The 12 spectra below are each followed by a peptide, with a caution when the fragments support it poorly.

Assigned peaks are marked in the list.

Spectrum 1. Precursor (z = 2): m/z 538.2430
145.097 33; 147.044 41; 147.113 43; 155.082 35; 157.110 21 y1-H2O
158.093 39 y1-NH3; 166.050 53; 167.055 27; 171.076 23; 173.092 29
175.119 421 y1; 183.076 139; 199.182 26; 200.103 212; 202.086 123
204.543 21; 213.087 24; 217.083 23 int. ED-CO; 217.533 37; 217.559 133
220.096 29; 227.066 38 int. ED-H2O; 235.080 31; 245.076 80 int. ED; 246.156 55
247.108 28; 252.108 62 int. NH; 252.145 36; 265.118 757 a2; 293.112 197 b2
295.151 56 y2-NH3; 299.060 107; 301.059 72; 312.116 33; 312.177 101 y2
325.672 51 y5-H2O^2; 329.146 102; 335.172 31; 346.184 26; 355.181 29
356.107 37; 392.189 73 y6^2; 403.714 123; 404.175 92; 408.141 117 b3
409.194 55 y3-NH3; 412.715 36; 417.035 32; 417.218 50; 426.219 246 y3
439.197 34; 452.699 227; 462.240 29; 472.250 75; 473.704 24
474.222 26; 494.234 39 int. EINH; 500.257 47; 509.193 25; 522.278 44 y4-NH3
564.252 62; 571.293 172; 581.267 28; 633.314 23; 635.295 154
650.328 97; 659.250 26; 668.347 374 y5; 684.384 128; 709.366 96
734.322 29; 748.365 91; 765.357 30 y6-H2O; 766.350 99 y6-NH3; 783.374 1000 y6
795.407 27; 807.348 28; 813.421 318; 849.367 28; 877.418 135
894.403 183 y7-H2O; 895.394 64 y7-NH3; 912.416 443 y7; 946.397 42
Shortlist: {"YEDEINHR": "99%"}

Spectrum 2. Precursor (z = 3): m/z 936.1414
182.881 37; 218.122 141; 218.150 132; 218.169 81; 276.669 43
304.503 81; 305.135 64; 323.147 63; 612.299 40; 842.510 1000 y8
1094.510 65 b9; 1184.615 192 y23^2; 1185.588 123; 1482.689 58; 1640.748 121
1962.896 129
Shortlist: {"YQM[+15.9949]LQALTEAPGAEGC[+71.0371]TIPLLSGLSR": "60%"}

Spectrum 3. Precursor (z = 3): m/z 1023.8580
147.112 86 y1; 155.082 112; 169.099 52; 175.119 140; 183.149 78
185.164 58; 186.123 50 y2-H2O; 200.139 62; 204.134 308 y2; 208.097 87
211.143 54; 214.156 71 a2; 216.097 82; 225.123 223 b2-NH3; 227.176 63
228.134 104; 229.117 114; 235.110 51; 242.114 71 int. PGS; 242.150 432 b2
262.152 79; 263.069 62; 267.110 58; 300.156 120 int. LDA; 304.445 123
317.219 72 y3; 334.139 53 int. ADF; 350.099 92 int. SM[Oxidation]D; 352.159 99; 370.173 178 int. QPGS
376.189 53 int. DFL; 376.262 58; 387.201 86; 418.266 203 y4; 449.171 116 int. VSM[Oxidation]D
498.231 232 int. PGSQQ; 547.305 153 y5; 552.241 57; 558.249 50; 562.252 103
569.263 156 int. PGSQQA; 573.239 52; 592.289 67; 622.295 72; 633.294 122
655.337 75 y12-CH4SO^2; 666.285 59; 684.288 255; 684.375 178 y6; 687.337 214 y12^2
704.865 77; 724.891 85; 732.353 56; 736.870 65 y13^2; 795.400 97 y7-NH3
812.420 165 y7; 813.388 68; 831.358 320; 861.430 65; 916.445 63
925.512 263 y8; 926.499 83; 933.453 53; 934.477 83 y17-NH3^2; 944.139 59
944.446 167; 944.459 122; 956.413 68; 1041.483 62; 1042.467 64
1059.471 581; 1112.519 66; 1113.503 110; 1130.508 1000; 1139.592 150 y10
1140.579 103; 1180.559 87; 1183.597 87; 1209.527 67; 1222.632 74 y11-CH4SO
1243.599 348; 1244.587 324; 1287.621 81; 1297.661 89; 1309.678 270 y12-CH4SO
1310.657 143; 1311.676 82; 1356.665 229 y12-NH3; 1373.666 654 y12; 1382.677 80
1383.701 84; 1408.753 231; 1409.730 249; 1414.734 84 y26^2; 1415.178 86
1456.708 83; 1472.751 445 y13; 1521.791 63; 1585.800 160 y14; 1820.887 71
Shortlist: {"IQPGSQQADFLDALIVSM[Oxidation]DVIQHETIGK": "90%"}

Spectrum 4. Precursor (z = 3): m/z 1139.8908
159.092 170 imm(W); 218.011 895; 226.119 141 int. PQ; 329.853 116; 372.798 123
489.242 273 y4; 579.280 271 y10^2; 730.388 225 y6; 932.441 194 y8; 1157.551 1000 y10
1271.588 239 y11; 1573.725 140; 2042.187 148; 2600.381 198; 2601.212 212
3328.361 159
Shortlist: {"AGGLGINLTAADTVIIYDSDWNPQSDLQAQDR": "60%"}

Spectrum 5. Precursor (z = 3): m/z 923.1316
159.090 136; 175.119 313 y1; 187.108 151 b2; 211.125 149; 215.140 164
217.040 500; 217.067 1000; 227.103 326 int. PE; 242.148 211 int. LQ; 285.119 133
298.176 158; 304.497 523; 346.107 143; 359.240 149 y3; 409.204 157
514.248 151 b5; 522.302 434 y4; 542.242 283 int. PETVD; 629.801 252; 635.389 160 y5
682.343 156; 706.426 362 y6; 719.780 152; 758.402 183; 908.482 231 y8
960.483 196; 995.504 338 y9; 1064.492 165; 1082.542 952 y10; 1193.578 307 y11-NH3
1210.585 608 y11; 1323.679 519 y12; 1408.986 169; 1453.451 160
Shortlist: {"VSPETVDSVIM[Oxidation]GNVLQSSSDAIYLAR": "90%"}

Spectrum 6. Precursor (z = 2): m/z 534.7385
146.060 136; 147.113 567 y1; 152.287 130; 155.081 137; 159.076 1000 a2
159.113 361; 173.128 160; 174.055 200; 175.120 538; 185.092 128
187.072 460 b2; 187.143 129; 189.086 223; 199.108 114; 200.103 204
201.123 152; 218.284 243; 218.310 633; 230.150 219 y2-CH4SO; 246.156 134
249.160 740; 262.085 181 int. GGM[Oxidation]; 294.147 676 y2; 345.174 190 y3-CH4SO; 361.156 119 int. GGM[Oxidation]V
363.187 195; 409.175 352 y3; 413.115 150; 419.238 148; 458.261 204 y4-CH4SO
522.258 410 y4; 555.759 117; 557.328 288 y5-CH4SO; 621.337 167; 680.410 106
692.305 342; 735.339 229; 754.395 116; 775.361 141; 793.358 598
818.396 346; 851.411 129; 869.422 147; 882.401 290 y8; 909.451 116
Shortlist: {"DAGGM[Oxidation]VIDM[Oxidation]K": "99%"}

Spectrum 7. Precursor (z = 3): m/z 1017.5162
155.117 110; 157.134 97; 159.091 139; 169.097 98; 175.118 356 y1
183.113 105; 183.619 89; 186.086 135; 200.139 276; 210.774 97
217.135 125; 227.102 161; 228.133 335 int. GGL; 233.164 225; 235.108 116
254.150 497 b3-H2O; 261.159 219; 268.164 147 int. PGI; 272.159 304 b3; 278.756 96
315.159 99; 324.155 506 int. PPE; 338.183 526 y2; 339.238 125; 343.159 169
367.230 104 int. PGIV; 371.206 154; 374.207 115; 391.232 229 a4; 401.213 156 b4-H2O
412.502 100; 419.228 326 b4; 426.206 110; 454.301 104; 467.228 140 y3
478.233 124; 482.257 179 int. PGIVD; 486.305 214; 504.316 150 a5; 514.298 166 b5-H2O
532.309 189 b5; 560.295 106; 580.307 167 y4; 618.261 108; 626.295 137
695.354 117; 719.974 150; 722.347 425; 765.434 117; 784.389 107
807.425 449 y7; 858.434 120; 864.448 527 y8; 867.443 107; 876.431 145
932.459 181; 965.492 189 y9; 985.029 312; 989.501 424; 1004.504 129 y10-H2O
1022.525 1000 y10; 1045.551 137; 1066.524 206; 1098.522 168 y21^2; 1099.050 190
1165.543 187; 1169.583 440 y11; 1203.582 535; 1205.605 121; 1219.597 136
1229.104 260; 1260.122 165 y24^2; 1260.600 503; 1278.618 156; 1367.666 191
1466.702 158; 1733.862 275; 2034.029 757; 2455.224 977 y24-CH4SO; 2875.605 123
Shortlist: {"GTLFLPPEPGPFPGIVDM[Oxidation]FGTGGGLLEYR": "90%"}

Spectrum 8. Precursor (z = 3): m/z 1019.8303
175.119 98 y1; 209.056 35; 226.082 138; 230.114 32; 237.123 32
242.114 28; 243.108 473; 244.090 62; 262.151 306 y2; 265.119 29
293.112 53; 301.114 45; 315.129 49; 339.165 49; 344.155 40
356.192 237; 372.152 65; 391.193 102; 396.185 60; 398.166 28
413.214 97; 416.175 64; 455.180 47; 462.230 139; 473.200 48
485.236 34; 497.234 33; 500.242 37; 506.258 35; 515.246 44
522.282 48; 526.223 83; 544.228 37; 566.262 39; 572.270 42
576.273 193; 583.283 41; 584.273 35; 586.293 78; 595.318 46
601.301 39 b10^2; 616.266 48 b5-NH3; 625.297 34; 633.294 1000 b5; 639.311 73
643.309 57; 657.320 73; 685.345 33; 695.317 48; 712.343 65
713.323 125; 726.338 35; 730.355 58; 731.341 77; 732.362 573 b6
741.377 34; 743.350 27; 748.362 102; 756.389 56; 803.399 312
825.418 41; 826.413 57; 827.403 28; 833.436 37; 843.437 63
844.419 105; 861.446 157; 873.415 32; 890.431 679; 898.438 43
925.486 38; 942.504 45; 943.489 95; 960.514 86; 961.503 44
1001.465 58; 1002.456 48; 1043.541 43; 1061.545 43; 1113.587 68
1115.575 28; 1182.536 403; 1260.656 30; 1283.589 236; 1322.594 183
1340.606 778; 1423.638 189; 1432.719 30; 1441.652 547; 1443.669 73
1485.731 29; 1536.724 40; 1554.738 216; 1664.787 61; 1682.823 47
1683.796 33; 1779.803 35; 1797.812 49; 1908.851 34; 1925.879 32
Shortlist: {"[+42.0106]-MKTETVPPFQETPAGSSC[+71.0371]HLNNLLSSR": "60%"}

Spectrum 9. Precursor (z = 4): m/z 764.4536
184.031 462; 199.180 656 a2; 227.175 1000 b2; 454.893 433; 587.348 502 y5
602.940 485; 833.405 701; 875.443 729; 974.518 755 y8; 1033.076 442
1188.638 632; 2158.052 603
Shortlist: {"LINILLAVMAVLLVFVSTVANC[+71.0371]VVPLMK": "60%"}

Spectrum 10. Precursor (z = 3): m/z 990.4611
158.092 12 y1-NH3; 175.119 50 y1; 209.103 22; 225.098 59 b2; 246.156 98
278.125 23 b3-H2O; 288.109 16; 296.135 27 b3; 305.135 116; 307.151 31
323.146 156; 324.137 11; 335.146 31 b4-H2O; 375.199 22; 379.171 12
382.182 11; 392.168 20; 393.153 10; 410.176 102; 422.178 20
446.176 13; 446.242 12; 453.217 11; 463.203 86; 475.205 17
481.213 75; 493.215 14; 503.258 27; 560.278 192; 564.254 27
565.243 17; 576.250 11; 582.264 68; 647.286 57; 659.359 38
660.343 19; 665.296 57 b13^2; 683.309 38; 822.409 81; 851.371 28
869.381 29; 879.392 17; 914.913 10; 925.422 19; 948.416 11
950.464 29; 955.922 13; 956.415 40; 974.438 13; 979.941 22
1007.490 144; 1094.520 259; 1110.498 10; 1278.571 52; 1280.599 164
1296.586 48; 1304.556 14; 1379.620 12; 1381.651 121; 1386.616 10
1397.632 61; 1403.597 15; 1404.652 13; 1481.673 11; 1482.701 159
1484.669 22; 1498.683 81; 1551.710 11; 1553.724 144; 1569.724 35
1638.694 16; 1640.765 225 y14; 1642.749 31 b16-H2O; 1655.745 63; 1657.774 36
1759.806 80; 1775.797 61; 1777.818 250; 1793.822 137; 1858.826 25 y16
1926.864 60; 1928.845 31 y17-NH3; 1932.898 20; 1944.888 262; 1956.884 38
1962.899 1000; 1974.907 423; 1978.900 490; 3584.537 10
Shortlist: {"HSAGNSM[Oxidation]LIPSMSVTMETSMIMSNIQR": "50%", "HSAGNSMLIPSM[Oxidation]SVTMETSMIMSNIQR": "5%"}
The fragments leave the site open.

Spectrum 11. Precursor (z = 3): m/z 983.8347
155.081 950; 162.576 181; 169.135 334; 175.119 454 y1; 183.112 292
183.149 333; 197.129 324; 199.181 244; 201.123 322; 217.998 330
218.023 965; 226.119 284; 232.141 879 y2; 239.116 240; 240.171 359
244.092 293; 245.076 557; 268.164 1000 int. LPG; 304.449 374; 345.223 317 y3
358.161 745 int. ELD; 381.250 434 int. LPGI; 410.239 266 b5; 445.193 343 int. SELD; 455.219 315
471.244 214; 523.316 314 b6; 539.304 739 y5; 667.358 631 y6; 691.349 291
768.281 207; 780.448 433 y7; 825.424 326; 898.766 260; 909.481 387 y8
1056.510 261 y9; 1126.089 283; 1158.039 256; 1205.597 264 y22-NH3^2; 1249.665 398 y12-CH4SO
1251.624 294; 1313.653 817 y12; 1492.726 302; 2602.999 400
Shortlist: {"AALPGILSELDVDVNEGSLM[Oxidation]ELQGHIGR": "90%"}

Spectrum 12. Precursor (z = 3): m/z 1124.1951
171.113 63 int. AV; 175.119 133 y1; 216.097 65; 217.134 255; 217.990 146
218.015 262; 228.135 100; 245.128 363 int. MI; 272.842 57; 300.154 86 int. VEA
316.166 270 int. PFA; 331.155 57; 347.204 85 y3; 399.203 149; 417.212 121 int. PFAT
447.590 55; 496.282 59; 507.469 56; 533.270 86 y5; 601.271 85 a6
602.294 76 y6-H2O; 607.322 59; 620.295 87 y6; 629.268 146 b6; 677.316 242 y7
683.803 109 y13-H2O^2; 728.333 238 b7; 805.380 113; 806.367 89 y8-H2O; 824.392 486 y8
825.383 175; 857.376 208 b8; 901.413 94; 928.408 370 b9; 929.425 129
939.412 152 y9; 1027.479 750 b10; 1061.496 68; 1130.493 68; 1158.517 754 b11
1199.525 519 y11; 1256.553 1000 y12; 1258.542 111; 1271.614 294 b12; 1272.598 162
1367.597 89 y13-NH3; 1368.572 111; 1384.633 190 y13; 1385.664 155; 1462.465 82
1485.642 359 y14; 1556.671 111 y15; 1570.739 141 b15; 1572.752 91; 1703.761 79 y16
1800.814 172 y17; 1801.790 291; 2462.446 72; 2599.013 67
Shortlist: {"AFSDAHVEAVMILGEPFATQGPYDFGSGETAR": "99%"}

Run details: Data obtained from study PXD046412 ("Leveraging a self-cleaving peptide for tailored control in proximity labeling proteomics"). The origin of the sample is Homo sapiens. The proteins had been digested by trypsin. Source instrument: Q Exactive HF. Multiply charged fragments may be listed at their singly charged m/z, since the data were charge-deconvoluted.